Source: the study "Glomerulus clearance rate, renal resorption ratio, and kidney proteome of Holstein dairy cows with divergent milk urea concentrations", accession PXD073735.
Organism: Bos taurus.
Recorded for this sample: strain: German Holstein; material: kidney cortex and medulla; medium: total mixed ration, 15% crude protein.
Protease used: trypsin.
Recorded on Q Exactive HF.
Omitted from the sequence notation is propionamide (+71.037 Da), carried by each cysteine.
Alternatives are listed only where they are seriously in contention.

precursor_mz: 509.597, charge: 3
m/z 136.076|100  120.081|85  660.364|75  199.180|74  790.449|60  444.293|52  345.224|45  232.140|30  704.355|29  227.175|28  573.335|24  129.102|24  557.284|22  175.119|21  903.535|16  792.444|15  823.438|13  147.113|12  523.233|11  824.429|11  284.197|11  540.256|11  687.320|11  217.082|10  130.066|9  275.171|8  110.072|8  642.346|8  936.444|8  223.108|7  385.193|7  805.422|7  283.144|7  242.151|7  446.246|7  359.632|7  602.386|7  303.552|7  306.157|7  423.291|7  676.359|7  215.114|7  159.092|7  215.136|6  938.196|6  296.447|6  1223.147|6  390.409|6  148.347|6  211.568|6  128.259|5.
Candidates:
  KWNQFYSEVLGR | very high
Mods: none; Chemical formula: C71H103N19O19; Bond coverage: 9 of 11
Peak identities: {"120.081": "imm. F", "136.076": "imm. Y", "159.092": "imm. W", "175.119": "y(1)", "215.114": "b(3)^2+", "217.082": "int SE", "232.140": "y(2)", "345.224": "y(3)", "444.293": "y(4)", "540.256": "b(4)-17", "557.284": "b(4)", "573.335": "y(5)", "660.364": "y(6)", "676.359": "a(5)", "687.320": "b(5)-17", "704.355": "b(5)", "805.422": "y(7)-18", "823.438": "y(7)", "936.444": "b(7)-18"}